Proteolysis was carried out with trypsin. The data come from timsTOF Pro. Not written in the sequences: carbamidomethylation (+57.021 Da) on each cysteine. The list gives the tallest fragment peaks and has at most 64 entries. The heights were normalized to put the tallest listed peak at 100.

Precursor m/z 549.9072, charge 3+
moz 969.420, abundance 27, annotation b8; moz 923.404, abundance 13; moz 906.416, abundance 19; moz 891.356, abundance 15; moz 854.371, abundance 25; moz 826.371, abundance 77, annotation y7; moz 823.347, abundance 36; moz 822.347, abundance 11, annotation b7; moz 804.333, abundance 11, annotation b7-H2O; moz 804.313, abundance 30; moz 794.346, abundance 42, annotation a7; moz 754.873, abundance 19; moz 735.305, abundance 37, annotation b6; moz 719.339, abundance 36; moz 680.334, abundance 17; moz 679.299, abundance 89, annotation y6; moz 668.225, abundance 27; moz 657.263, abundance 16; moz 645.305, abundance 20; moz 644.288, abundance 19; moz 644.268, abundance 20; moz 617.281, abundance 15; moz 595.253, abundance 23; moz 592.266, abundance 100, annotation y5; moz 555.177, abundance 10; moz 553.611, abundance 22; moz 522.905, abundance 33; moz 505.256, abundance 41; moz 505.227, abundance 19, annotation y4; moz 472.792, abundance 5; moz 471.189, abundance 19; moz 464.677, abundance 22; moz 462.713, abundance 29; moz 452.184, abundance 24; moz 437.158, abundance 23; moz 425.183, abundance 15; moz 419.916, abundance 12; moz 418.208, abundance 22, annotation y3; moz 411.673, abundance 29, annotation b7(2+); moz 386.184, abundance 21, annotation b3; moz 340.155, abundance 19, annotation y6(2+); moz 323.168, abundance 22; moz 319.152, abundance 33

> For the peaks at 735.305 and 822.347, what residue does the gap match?
Gap: 87.042 | Match: serine (S) | Residue mass: 87.032

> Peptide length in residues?
14 residues long.

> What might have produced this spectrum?
* FTHFSDSFSSSENR, probability 99%

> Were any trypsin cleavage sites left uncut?
Missed sites: 0.

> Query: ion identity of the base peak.
Ion: y5. m/z: 592.266. Corresponds to the last 5 residues (SSENR), charge 1+.